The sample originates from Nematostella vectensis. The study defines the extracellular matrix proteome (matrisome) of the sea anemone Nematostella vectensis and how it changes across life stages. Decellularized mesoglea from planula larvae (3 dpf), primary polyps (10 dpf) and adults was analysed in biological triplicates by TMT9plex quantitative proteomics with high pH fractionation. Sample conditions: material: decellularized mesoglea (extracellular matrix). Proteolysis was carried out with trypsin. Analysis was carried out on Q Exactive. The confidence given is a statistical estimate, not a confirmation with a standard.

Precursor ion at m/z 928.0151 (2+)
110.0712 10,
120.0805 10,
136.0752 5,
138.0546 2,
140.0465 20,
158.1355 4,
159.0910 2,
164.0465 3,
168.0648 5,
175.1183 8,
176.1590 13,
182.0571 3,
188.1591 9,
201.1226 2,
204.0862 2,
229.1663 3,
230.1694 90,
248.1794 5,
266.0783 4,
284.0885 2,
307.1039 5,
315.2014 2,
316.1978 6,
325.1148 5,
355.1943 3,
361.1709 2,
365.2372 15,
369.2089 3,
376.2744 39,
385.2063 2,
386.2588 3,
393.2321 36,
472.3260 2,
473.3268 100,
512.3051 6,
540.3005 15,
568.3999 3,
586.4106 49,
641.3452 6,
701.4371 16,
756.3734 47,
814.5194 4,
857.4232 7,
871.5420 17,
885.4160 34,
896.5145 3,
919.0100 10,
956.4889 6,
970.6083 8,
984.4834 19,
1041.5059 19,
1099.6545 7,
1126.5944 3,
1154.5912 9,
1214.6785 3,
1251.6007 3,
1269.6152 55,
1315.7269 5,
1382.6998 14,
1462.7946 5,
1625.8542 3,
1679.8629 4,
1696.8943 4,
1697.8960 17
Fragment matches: 376.2744: y1+, 473.3268: y2+, 586.4106: y3+, 701.4371: y4+, 814.5194: y5+, 871.5420: y6+, 970.6083: y7+, 1099.6545: y8+, 1214.6785: y9+, 1315.7269: y10+, 1462.7946: y11+, 393.2321: b1+, 540.3005: b2+, 641.3452: b3+, 756.3734: b4+, 885.4160: b5+, 984.4834: b6+, 1041.5059: b7+, 1154.5912: b8+, 1269.6152: b9+, 1382.6998: b10+, 568.3999: y3-H2O+, 1251.6007: b9-H2O+, 365.2372: a1+, 512.3051: a2+, 857.4232: a5+, 956.4889: a6+, 1126.5944: a8+, 919.0100: parent-H2O++, 385.2063: int. VGID, 120.0805: immonium F, 136.0752: immonium Y, 230.1694: intact tag
Proposed sequence: (tmt)-YFTDEVGIDLPK(tmt) 99%
Precursor error: -1.3 ppm; Bonds covered: 11 of 11; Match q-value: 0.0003; Protein match: phosphoenolpyruvate carboxykinase (GTP) (NEMVEDRAFT_v1g166166, A7S416); Location: 591-602; Observed mass: 1854.016 Da; Residues the ladder does not order: none